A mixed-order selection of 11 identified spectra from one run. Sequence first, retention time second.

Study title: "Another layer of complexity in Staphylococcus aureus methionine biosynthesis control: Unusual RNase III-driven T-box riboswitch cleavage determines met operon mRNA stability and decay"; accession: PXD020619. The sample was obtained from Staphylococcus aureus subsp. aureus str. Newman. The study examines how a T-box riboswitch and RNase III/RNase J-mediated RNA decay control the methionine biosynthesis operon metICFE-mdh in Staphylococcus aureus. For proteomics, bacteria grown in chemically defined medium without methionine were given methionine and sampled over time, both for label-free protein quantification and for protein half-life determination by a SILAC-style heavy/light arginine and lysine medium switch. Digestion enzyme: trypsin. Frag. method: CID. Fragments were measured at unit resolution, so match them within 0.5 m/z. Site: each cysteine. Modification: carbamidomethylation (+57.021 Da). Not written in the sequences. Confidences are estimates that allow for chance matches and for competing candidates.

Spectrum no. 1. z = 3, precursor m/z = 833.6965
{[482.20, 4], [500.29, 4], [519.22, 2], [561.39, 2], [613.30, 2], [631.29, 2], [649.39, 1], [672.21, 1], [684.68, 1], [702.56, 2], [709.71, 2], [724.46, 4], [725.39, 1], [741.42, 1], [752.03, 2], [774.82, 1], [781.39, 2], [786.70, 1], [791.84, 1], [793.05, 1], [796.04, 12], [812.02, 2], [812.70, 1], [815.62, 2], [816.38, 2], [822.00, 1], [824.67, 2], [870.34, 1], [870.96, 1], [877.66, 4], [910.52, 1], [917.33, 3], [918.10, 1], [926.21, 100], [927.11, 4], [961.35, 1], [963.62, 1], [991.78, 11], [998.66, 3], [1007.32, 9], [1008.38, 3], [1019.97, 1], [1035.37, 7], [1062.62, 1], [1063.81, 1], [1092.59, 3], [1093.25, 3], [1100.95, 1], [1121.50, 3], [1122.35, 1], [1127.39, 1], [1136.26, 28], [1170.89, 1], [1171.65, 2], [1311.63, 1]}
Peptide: EVSDSMPYPHGQCTWYVYNR(+10.01) (confidence 0.99)
Fragment ions: b5-18 (500.29) | b6-18 (631.29) | y5 (724.46) | y5 iso1 (725.39) | y12^2 (796.04) | y13^2 (877.66) | y14^2 (926.21) | y15^2 (991.78) | y18^2 (1136.26)
Eluted at 92.3 min

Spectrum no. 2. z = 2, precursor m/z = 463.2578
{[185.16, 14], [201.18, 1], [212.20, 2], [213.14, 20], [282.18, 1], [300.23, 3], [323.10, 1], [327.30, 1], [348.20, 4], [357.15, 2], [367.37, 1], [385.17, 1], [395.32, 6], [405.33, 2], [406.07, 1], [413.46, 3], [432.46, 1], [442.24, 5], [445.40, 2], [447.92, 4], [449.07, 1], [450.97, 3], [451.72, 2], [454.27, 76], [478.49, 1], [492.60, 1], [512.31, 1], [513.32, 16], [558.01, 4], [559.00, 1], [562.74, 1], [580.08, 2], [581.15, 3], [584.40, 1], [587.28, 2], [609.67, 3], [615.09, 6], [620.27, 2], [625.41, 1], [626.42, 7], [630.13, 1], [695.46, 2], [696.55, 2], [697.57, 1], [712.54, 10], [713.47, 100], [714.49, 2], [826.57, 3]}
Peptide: VLSIADDGK(+8.01) (confidence 0.99)
Fragment ions: a2 (185.16) | b3 (300.23) | b4-18 (395.32) | b4 (413.46) | y4 (442.24) | p-18^2 (454.27) | y5 (513.32) | y6 (626.42) | y7-18 (695.46) | y7 (713.47) | b7 (714.49) | y8 (826.57)
Eluted at 48.8 min

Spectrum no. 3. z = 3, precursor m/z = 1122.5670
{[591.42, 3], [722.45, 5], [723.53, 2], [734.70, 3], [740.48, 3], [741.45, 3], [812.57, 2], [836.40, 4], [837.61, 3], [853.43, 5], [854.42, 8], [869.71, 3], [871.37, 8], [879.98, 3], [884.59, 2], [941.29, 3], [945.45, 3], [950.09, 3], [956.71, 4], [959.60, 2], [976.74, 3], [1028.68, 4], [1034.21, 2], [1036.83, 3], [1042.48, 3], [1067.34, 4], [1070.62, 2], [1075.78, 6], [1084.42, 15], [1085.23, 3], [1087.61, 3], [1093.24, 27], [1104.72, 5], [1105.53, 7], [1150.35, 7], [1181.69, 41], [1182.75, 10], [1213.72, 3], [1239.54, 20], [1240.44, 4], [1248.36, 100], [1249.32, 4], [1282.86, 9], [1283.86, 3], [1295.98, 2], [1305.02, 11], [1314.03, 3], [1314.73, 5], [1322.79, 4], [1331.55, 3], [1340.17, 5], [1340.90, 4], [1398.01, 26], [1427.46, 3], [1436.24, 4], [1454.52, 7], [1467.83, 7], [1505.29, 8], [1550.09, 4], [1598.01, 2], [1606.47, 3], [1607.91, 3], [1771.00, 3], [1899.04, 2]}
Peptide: DNQTIDAIPVR(+10.01)NEMYQGQTPQSFNINLLK(+8.01) (confidence 0.99)
Fragment ions: y6 (722.45) | y6 iso1 (723.53) | b8-18 (853.43) | b8-17 (854.42) | b8 (871.37) | y15^2 (879.98) | y16^2 (945.45) | b16^2 (950.09) | b18^2 (1042.48) | b19^2 (1093.24) | y10 (1181.69) | y10 iso1 (1182.75) | y21^2 (1248.36) | y11 (1282.86) | y11 iso1 (1283.86) | y22^2 (1305.02) | b23^2 (1322.79) | y23^2 (1340.17) | y24^2 (1398.01) | b25^2 (1436.24) | y13 (1467.83) | b28^2 (1606.47)
Eluted at 122.1 min

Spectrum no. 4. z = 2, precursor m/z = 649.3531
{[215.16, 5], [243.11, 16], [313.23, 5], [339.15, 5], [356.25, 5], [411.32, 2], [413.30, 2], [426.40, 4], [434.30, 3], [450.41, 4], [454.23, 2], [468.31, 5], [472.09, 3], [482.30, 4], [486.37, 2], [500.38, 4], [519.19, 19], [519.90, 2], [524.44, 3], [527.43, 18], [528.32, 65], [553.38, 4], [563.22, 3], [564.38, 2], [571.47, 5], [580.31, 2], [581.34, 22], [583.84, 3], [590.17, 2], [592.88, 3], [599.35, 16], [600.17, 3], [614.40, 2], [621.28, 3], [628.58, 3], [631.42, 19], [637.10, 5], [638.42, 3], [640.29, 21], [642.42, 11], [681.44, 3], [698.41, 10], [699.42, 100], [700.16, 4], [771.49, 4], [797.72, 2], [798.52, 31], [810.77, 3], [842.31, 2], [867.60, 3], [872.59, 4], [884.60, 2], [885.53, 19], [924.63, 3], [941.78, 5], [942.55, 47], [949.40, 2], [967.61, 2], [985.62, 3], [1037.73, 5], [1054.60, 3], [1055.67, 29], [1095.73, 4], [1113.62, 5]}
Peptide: LELGSVGDTIQR(+10.01) (confidence 0.99)
Fragment ions: a2 (215.16) | b2 (243.11) | y2 (313.23) | b3 (356.25) | b4 (413.30) | y3 (426.40) | b5-18 (482.30) | b5 (500.38) | y4 (527.43) | y10^2 (528.32) | b6-18 (581.34) | y11^2 (592.88) | b6 (599.35) | b6 iso1 (600.17) | b7-18 (638.42) | p-18^2 (640.29) | y5 (642.42) | y6-18 (681.44) | y6 (699.42) | b8 (771.49) | y7 (798.52) | y8-18 (867.60) | b9 (872.59) | y8 (885.53) | y9-18 (924.63) | y9 (942.55) | b10-18 (967.61) | b10 (985.62) | y10 (1055.67) | b11 (1113.62)
Eluted at 79.9 min

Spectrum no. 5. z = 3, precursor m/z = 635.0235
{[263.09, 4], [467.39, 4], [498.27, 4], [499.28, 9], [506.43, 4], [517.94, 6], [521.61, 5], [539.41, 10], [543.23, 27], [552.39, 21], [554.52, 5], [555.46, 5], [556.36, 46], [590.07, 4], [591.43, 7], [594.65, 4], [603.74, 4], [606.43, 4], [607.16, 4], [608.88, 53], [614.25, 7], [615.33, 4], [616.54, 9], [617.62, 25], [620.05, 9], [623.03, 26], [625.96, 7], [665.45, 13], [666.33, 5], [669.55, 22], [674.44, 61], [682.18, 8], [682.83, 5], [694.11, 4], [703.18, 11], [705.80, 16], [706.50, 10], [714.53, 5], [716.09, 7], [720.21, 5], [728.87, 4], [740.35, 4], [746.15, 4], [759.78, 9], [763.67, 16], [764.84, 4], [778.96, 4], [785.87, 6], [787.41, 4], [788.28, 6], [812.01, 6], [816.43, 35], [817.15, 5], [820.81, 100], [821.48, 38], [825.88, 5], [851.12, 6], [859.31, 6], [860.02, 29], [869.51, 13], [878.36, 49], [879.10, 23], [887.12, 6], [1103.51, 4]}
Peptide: HITEPLELTSLLGNISR(+10.01) (confidence 0.99)
Fragment ions: b8^2 (467.39) | y4 (499.28) | b9^2 (517.94) | y5-17 (539.41) | b10-18^2 (552.39) | y5 (556.36) | y11^2 (607.16) | b11-18^2 (608.88) | b12-18^2 (665.45) | y6 (669.55) | b12^2 (674.44) | b13^2 or y13-18^2 (703.18) | b14^2 (759.78) | b15^2 (816.43) | b16^2 (860.02) | y8 (869.51)
Eluted at 127.6 min

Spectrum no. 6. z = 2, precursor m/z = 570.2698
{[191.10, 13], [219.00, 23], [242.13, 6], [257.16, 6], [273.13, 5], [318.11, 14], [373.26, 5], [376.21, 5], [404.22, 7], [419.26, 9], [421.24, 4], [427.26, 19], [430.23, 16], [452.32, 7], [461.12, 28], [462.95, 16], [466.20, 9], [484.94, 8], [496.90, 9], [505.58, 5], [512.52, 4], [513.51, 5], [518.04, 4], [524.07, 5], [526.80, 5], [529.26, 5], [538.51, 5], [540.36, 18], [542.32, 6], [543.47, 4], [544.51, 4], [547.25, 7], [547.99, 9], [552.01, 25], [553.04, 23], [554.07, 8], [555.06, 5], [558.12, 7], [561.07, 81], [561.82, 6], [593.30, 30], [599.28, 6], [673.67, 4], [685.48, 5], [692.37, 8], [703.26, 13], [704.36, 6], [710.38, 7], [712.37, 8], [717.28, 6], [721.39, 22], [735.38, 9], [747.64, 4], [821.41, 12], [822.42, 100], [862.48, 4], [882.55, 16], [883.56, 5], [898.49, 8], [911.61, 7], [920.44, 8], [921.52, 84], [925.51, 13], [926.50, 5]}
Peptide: SMVTQYGMSK(+8.01) (confidence 0.99)
Fragment ions: a2 (191.10) | b2 (219.00) | y2 (242.13) | b3 (318.11) | y3 (373.26) | b4 (419.26) | y4 (430.23) | y9^2 (526.80) | b5-18 (529.26) | b5 (547.25) | p-18^2 (561.07) | y5 (593.30) | b6-18 (692.37) | b6 (710.38) | y6 (721.39) | y7 (822.42) | b8 (898.49) | y8 (921.52)
Eluted at 52.1 min

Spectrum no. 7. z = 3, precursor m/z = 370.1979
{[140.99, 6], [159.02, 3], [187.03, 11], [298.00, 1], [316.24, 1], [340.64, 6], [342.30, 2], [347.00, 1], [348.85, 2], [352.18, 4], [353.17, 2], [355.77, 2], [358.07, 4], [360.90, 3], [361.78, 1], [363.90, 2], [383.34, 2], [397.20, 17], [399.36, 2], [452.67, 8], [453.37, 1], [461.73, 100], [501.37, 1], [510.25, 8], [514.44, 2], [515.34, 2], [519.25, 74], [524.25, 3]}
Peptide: ADEIR(+10.01)DMLK(+8.01) (confidence 0.99)
Fragment ions: b2 (187.03) | y6^2 (397.20) | y3 (399.36) | y7^2 (461.73) | y8-18^2 (510.25) | y8^2 (519.25)
Eluted at 65.3 min

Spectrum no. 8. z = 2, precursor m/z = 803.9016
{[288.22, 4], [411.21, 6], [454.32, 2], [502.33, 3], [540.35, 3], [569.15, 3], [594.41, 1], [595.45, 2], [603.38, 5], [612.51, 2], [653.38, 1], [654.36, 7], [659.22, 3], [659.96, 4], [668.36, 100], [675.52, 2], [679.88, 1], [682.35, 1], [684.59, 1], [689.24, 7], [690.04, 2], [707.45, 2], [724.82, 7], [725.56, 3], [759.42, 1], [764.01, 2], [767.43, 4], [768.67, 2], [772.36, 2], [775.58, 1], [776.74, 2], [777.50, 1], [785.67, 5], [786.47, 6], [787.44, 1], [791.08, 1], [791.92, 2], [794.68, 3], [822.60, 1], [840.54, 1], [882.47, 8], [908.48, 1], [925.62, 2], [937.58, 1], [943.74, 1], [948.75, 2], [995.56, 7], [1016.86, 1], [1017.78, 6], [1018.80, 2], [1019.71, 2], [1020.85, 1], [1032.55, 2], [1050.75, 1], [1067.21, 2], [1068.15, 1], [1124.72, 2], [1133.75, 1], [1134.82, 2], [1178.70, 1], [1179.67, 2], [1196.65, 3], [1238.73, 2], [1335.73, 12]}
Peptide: TGLPNELDLNEPER(+10.01) (confidence 0.99)
Fragment ions: y3 (411.21) | y4 (540.35) | y5 (654.36) | y11^2 (668.36) | b7 (725.56) | y6 (767.43) | y7 (882.47) | y8 (995.56) | b11 (1196.65) | y10 (1238.73) | y11 (1335.73)
Eluted at 86.1 min

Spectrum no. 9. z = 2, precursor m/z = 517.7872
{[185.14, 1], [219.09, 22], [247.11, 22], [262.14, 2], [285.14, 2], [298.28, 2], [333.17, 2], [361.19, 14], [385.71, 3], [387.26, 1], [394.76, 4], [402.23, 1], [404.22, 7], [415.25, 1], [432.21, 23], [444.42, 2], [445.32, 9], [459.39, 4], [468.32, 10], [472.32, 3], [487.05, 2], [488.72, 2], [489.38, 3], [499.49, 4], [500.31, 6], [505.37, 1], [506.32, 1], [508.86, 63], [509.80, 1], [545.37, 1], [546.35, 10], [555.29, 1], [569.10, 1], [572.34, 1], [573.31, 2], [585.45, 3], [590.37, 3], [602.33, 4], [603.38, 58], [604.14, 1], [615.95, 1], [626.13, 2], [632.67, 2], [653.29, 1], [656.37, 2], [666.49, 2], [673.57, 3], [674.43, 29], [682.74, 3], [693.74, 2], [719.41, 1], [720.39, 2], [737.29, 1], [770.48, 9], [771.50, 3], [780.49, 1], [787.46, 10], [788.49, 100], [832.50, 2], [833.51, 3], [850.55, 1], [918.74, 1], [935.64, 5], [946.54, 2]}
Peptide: VFNAGTFLR(+10.01) (confidence 0.99)
Fragment ions: a2 (219.09) | b2 (247.11) | y2 (298.28) | b3 (361.19) | y7-18^2 (385.71) | y7^2 (394.76) | a4 (404.22) | b4 (432.21) | y3 (445.32) | y8^2 (468.32) | b5-17 (472.32) | b5 (489.38) | p-18^2 (508.86) | y4 (546.35) | b6-17 (573.31) | y5-18 (585.45) | b6 (590.37) | y5 (603.38) | y6-18 (656.37) | y6 (674.43) | y7-18 (770.48) | y7 (788.49) | b8-17 (833.51) | y8 (935.64)
Eluted at 83.8 min

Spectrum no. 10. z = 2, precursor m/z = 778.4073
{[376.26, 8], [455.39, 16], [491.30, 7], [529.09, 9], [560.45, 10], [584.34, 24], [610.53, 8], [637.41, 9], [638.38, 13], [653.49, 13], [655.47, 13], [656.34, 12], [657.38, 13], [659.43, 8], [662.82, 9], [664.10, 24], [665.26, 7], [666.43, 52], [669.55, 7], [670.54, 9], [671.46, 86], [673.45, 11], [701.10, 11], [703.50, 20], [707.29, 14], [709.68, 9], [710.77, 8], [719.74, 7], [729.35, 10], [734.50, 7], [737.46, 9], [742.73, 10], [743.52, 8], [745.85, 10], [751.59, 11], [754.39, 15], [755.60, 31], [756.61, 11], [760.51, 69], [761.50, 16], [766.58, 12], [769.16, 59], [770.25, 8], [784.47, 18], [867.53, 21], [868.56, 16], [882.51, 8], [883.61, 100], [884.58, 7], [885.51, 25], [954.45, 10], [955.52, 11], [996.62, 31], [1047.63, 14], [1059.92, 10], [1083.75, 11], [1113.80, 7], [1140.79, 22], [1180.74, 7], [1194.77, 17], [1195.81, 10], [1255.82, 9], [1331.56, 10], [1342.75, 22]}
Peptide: VNSDGSIVISESNVK(+8.01) (confidence 0.99)
Fragment ions: y4 (455.39) | y5 (584.34) | y6 (671.46) | b7 (673.45) | b8-18 (754.39) | p-18^2 (769.16) | y7 (784.47) | b9-18 (867.53) | y8 (883.61) | y8 iso1 (884.58) | b9 (885.51) | b10-18 (954.45) | b10-17 (955.52) | y9 (996.62) | y10 (1083.75) | y11 (1140.79) | y12 (1255.82) | y13 (1342.75)
Eluted at 61.4 min

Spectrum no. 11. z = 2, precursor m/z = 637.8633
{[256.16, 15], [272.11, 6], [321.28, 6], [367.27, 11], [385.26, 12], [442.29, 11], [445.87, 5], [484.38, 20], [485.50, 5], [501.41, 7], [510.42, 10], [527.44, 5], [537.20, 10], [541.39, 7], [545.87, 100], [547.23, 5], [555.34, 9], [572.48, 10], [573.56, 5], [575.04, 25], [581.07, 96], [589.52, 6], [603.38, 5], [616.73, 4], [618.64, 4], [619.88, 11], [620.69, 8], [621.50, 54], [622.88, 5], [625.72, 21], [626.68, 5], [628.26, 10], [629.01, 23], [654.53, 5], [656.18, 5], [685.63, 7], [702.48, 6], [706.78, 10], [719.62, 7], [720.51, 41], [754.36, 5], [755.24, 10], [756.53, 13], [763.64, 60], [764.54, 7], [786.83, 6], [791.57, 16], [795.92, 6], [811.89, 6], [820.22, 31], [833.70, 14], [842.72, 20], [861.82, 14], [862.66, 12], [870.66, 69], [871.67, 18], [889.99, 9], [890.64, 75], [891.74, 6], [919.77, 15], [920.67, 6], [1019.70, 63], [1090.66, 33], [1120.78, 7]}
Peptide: IAAEGLVHVETK(+8.01) (confidence 0.99)
Fragment ions: b3 or y2 (256.16) | b4-18 or y3-18 (367.27) | y3 or b4 (385.26) | b5 (442.29) | y4 (484.38) | y4 iso1 (485.50) | y9^2 or b10^2 (510.42) | a6 (527.44) | y10^2 (545.87) | b6 (555.34) | y11-18^2 (572.48) | y5-18 (603.38) | y5 (621.50) | p-18^2 (629.01) | b7 (654.53) | y6-18 (702.48) | y6 (720.51) | b8 (791.57) | y7 (833.70) | y8 (890.64) | y8 iso1 (891.74) | y9 (1019.70) | y10 (1090.66) | b11 (1120.78)
Eluted at 57.0 min